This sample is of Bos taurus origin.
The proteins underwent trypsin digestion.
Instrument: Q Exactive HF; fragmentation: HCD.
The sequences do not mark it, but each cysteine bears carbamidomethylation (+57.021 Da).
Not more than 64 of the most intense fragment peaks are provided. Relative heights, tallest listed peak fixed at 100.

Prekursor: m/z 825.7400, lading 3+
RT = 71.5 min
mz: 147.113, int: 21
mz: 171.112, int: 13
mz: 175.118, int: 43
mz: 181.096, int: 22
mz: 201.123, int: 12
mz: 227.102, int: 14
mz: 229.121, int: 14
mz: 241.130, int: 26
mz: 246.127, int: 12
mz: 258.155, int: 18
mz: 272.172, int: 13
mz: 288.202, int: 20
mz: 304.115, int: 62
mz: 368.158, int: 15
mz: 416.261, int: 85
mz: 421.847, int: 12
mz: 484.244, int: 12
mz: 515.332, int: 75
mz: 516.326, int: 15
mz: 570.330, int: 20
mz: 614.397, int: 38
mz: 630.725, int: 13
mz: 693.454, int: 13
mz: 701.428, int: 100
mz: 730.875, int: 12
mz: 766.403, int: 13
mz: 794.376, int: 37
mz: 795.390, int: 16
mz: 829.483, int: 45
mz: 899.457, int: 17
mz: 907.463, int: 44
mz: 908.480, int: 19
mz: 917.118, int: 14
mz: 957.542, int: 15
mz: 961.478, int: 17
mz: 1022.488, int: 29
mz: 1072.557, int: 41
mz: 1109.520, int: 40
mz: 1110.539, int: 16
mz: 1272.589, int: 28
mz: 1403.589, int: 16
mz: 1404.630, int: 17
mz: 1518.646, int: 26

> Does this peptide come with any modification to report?
Yes - deamidation on N8.

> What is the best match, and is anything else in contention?
TRPEFYLN[+0.9840]SYMDQQSVVGAIR 99%

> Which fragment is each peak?
175.118	y1
227.102	internal PE
241.130	b2-NH3
258.155	b2
288.202	y2
416.261	y4
484.244	b4
515.332	y5
614.397	y6
701.428	y7
794.376	b6
829.483	y8
907.463	b7
957.542	y9
1022.488	b8
1072.557	y10
1109.520	b9
1272.589	b10
1518.646	b12

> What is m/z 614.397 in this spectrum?
m/z 614.397, ion y6, the last 6 residues (VVGAIR), charge 1+.

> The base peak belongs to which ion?
At m/z 701.428: y7, corresponding to the last 7 residues (SVVGAIR), charge 1+.

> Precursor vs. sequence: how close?
The calculated m/z is 825.7373, so the error is +3.3 ppm.

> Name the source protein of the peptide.
Collagen alpha-3(VI) chain (COL6A3, E1BB91), residues 1075 to 1095.